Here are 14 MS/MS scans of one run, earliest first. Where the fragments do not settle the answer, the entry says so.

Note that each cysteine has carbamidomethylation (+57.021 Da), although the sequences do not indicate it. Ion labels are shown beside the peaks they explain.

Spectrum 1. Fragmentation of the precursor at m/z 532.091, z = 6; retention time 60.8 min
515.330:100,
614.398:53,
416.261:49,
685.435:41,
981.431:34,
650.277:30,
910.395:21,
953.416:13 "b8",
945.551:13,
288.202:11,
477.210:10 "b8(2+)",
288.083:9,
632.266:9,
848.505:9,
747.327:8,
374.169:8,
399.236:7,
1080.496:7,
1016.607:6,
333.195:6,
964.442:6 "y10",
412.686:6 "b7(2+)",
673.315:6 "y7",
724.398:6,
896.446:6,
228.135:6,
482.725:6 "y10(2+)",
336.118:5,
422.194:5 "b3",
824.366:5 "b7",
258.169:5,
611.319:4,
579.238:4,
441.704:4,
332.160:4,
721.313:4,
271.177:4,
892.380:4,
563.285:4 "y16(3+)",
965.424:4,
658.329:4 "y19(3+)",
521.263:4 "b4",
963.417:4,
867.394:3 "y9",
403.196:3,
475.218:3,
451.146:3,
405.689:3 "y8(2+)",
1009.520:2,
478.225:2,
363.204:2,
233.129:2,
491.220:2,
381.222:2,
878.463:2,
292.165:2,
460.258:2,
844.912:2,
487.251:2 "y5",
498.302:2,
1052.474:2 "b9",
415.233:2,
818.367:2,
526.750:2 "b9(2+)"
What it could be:
1. FHHVSTDEVYGDLPLREDLPGHGEGPGEK	90%
Monoisotopic mass: 3186.5007 Da
Matched intensity: 13%
Probably co-isolated: DGDYKAPYAVVQLR (3+), giving 288.083 b3 | 288.202 y2 | 416.261 y3 | 451.146 b4 | 515.330 y4 | 579.238 b5 | 614.398 y5 | 650.277 b6 | 685.435 y6 | 747.327 b7 | 910.395 b8 | 945.551 y8 | 981.431 b9 | 1080.496 b10

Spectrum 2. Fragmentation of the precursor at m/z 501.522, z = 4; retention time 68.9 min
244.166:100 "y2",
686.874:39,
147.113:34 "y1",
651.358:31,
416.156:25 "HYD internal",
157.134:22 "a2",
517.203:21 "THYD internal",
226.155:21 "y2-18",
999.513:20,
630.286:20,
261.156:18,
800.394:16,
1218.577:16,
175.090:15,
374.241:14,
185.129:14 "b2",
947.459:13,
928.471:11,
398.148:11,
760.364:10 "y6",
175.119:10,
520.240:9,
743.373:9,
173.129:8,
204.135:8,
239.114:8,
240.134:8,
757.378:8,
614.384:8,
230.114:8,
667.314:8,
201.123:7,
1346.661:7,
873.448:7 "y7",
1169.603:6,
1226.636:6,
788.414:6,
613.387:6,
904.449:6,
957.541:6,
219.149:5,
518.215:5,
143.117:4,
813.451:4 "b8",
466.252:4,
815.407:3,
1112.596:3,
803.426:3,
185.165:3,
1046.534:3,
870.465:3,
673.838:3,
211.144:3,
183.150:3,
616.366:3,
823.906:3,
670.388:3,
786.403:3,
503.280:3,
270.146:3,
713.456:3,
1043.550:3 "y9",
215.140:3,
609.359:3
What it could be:
1. IATQKGDVFGILTHYDPK	90%
Monoisotopic mass: 2002.0524 Da
Matched intensity: 37%
Probably co-isolated: MAGMRPIMLELGGK (3+), giving 204.135 y2 | 261.156 y3 | 374.241 y4 | 503.280 y5 | 616.366 y6 | 957.541 y9

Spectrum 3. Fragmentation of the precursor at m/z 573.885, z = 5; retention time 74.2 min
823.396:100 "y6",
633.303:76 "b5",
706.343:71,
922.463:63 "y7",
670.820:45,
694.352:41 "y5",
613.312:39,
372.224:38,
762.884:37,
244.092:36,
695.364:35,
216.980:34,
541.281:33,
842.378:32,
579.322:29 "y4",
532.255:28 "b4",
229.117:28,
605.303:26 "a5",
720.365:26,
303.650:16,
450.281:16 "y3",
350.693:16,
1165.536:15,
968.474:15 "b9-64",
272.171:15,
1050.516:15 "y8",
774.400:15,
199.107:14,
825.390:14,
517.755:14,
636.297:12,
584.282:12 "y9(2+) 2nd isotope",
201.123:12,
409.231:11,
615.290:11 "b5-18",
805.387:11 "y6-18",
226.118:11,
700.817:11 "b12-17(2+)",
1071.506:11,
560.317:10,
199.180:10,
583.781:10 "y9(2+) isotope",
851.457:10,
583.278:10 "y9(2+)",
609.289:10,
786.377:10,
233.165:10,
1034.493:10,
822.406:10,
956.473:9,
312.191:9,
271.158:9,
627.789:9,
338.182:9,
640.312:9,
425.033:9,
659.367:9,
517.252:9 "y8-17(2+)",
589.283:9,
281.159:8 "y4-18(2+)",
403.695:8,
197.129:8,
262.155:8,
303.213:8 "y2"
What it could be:
1. VREM[+15.9949]TLNDGHTFVALDQVEDEFKR	90%
Monoisotopic mass: 2864.3763 Da
Matched intensity: 38%

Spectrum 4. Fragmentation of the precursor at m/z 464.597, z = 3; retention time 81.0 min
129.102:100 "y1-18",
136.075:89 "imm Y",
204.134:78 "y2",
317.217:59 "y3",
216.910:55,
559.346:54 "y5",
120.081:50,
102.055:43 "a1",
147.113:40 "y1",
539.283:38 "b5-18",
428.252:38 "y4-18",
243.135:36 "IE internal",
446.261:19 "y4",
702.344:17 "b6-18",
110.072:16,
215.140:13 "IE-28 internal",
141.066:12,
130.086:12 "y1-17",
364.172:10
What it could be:
1. EDLKAYIIELGK	90%
Monoisotopic mass: 1390.7708 Da
Matched intensity: 82%

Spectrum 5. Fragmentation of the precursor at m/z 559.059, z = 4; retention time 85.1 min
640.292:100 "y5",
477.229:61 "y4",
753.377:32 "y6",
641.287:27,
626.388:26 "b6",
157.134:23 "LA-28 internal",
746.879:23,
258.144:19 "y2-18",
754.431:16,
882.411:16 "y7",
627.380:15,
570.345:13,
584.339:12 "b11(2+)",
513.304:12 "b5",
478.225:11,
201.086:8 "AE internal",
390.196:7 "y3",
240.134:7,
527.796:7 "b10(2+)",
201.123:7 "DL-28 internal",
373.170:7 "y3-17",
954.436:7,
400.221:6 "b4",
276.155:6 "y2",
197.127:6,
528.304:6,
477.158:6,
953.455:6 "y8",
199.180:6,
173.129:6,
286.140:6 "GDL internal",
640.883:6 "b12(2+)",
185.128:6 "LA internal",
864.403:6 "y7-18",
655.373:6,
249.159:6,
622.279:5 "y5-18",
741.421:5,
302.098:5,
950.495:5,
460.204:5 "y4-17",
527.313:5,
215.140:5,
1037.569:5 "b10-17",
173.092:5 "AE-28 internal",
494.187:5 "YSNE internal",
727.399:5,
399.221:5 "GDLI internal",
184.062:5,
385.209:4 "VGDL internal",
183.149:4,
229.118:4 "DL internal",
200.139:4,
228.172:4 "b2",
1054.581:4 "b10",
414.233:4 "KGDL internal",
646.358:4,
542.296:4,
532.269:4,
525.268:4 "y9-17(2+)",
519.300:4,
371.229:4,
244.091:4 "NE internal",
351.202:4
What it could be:
1. KVGDLIQKGDLLAEIYSNEK	99%
Monoisotopic mass: 2232.2002 Da
Matched intensity: 66%

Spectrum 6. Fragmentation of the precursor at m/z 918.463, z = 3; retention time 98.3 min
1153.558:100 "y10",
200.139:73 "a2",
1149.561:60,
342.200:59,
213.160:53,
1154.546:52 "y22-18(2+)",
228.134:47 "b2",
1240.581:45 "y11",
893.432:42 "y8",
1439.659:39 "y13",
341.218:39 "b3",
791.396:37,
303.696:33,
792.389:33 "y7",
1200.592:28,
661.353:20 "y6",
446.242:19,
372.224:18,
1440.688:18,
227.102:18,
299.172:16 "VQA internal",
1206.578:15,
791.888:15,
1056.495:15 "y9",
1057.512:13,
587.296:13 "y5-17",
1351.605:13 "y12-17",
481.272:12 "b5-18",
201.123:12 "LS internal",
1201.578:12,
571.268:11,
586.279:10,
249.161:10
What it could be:
1. NLLSATSEVQATVAQSPYTMGQEVTK	90%
Monoisotopic mass: 2752.3589 Da
Matched intensity: 57%

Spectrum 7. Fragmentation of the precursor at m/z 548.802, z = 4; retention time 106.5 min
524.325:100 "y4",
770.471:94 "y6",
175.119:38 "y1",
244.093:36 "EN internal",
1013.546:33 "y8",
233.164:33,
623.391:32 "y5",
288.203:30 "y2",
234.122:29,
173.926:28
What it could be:
1. IKYISAENFINEFVVHIR	90%
Monoisotopic mass: 2191.1790 Da
Matched intensity: 80%

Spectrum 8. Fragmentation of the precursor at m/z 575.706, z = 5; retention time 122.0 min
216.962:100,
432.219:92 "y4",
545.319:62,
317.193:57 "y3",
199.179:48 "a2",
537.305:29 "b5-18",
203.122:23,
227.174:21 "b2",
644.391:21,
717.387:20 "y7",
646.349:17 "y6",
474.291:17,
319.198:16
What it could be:
1. LINDVTIIDDFAHHPTEIIATLDAAR	60%

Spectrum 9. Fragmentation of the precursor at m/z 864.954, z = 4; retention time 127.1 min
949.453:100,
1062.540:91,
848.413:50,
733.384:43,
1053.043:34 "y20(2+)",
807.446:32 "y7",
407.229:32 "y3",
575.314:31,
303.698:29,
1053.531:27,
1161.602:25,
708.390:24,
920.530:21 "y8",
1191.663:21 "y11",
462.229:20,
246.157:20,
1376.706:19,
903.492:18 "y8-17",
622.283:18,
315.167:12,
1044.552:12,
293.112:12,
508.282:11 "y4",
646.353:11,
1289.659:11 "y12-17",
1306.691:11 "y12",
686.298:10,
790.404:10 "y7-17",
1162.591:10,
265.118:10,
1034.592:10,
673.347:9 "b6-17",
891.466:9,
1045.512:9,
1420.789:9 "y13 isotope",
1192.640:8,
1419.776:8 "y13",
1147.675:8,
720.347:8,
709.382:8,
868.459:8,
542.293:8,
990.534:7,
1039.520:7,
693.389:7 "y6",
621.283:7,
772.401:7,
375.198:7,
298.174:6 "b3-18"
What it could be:
1. TTLFNLLTGVYEPSEGSVELDGTLLNGKTPYK	90%
Monoisotopic mass: 3455.7712 Da
Matched intensity: 26%

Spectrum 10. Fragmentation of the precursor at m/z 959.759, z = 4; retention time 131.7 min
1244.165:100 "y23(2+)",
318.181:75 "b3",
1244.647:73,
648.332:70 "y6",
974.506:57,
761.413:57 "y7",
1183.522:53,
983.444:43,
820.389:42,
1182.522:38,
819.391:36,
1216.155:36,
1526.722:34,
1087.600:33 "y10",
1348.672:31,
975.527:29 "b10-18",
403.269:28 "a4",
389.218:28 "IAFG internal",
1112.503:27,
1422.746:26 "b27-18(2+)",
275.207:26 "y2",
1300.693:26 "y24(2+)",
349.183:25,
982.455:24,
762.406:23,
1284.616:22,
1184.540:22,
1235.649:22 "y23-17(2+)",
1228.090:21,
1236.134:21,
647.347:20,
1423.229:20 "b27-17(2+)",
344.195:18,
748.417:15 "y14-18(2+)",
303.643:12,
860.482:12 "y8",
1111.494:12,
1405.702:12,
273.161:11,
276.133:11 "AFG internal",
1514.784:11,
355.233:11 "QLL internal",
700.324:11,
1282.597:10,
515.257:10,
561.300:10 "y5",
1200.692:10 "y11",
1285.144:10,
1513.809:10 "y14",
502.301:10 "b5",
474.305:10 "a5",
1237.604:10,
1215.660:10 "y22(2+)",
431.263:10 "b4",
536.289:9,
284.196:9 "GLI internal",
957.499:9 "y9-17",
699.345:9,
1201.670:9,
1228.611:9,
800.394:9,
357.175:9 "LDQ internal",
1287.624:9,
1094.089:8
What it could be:
1. FGLIAFGSSLDQIGPFSQTVKENAQLLNVISGNDKK	90%
Monoisotopic mass: 3835.0156 Da
Matched intensity: 45%

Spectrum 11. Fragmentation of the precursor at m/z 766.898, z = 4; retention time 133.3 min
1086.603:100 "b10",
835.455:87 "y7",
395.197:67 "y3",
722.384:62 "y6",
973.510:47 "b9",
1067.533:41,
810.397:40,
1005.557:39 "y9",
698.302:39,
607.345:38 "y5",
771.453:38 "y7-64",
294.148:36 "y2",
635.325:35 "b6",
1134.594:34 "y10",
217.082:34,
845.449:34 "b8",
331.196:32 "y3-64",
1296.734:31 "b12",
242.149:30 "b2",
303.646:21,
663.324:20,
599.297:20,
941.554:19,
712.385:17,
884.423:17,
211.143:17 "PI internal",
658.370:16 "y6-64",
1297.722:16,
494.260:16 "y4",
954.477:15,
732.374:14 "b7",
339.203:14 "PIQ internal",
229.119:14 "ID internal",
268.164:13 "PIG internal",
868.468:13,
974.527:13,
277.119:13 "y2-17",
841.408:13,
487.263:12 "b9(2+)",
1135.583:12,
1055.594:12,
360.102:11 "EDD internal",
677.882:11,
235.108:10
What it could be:
1. LQANAHPIQLPIGAEDDFEGIIDLVTM[+15.9949]K	99%
Monoisotopic mass: 3063.5587 Da
Matched intensity: 69%

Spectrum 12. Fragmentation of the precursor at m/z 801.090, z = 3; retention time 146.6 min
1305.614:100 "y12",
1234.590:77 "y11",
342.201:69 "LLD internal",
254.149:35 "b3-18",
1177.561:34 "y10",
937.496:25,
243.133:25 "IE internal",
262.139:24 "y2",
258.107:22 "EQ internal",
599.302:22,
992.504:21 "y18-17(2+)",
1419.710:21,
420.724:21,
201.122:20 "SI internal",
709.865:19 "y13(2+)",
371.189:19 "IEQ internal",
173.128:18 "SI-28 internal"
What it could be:
1. ASIEQLLDLIAGPLKEDAFDDK	60%

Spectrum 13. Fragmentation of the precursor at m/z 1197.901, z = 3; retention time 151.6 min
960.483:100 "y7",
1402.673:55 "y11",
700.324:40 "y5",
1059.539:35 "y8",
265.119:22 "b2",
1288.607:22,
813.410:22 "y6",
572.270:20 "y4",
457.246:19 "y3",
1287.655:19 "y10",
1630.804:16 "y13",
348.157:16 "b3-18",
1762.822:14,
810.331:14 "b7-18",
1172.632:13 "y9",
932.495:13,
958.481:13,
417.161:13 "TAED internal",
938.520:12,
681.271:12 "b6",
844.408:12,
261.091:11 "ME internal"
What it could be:
1. TYTAEDFAAYKAEQGLAMEVDDLVFIQDYFK	90%
Monoisotopic mass: 3590.6803 Da
Matched intensity: 83%

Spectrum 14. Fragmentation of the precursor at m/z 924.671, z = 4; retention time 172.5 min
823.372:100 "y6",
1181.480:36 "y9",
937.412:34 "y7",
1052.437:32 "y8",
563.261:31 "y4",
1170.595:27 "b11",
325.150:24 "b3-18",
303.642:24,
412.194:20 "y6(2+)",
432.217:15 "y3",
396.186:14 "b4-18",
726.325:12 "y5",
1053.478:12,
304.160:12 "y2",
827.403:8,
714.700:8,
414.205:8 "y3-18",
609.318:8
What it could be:
1. EVNAESALKEVTDM[+15.9949]FVTLFENMEDNPYMQER	60%
2. EVNAESALKEVTDMFVTLFENM[+15.9949]EDNPYMQER	30%

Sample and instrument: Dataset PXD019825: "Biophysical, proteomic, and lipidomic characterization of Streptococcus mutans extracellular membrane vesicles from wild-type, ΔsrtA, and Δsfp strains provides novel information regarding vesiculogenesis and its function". The biological source of the sample is Streptococcus mutans serotype C. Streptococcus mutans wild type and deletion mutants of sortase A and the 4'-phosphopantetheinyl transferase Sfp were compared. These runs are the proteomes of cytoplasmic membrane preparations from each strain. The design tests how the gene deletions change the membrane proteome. Recorded for this sample: material: cytoplasmic membrane; medium: Terleckyj defined medium; genotype: srtA deletion. Proteolysis was carried out with trypsin. Acquisition was done on Q Exactive HF.